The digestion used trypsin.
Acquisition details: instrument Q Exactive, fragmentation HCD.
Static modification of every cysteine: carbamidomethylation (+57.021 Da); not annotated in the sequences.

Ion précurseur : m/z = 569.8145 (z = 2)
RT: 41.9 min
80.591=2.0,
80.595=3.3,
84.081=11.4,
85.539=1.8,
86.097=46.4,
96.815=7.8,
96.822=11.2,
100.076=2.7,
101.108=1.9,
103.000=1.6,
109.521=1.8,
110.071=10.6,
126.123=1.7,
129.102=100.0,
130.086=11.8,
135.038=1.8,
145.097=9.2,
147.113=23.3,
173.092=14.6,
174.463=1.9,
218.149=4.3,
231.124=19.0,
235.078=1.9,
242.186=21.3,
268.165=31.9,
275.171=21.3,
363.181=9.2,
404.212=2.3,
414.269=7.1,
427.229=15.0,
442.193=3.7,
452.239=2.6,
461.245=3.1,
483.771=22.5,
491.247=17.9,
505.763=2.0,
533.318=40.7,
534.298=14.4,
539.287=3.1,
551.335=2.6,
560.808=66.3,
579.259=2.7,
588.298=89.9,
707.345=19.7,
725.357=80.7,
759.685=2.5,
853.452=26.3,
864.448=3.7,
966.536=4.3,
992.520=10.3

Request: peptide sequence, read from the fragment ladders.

In neutral form, the 2+ precursor at m/z 569.8145 has a mass of 1137.614 Da.

Here is the y series, read from the C-terminus and starting from water plus a proton (19.018):
y1 147.113: +128.095 = K
y2 218.149: +71.036 = A
y3 275.171: +57.022 = G
y4 404.212: +129.041 = E
y5 491.247: +87.035 = S
y6 588.298: +97.051 = P
y7 725.357: +137.059 = H
y8 853.452: +128.095 = K
y9 966.536: +113.084 = L/I
The gap from the last y ion to the whole peptide (MH+) is 172.09, which corresponds to a mass that would fit A + T

b ions: N-terminus first, starting mass one proton (1.007):
b2 173.092: +172.085 = a mass that would fit A + T
b4 414.269: +241.177 = a mass that would fit K + L/I
b5 551.335: +137.066 = H
b(n) 864.448: +313.113 = residues not identified by this step
b(n) 992.520: +128.072 = a mass that would fit Q, or A + G
How far from the last b ion to MH+ minus water? 128.09 = K

Together the steps give (172.085 Da)LKHPSEGAK, with each open stretch written as its mass. L is written for L/I.

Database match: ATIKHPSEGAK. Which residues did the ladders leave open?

172.085 = AT (calculated 172.085)
Calculated mass 1137.614 Da; observed 1137.614 Da.

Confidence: near certain, 99%
What each peak is:
84.081 immonium K-NH3
86.097 immonium L/I
101.108 immonium K
110.071 immonium H
129.102 y1-H2O
130.086 y1-NH3
145.097 a2
147.113 y1
173.092 b2
218.149 y2
242.186 int(IK)
268.165 b3-H2O
275.171 y3
363.181 y7++
404.212 y4
414.269 b4
427.229 y8++
442.193 int(PSEGA)
452.239 b9-H2O++
461.245 b9++
483.771 y9++
491.247 y5
533.318 b5-H2O
534.298 y10++
551.335 b5
560.808 p-H2O++
588.298 y6
707.345 y7-H2O
725.357 y7
853.452 y8
864.448 b8
966.536 y9
992.520 b10